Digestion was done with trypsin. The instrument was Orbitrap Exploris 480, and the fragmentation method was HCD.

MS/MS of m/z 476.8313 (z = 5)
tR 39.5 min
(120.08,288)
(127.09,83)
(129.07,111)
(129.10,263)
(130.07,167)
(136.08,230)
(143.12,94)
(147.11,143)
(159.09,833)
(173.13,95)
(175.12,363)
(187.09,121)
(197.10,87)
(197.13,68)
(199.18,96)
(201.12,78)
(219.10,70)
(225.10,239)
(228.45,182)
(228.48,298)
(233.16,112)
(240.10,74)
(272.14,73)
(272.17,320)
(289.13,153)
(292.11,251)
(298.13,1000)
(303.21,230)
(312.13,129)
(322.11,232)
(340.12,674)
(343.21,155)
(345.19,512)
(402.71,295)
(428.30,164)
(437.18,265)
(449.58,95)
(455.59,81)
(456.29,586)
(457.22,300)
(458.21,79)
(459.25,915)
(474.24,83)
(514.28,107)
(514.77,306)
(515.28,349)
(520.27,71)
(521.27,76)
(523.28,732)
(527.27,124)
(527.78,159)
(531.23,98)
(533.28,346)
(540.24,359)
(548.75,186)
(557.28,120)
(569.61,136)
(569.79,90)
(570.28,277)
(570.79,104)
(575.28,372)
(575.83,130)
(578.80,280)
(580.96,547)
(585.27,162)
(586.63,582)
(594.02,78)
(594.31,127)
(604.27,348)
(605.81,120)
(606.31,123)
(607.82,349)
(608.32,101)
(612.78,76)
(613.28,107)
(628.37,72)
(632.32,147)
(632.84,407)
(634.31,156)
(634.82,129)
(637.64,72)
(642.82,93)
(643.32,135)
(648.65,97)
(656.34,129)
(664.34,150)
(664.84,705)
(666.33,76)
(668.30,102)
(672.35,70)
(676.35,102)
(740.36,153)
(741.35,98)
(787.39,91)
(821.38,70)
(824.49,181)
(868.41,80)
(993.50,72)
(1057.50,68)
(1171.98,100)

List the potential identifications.
HSDPWGRQDQQQLDRPFNR - near certain, 99%

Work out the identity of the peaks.
* 459.25 = y7^2+
* 159.09 = imm W
* 523.28 = y8^2+
* 340.12 = b3
* 586.63 = y14^3+
* 345.19 = y5^2+
* 175.12 = y1
* 540.24 = b9^2+
* 515.28 = y8-NH3^2+ iso1
* 604.27 = b10^2+
* 533.28 = y4
* 514.77 = y8-NH3^2+
* 457.22 = internal GRQD
* 402.71 = y6^2+
* 120.08 = imm F
* 578.80 = y9-NH3^2+
* 437.18 = b4
* 225.10 = b2
* 322.11 = b3-H2O
* 643.32 = y10-NH3^2+ iso1
* 312.13 = b5^2+
* 514.28 = y8-H2O^2+
* 668.30 = b11^2+
* 531.23 = b9-H2O^2+
* 648.65 = y15^3+
* 642.82 = y10-NH3^2+
* 787.39 = y6-NH3
* 197.10 = a2
* 272.14 = y2-NH3
* 672.35 = y5-NH3
* 219.10 = b4^2+

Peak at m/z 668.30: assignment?
The ion b11^2+ accounts for m/z 668.30: the first 11 residues (HSDPWGRQDQQ), charge 2+.

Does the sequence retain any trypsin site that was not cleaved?
n = 1; after R7.

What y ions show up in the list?
y1, y4, y5, y6, y7, y8, y14 and y15.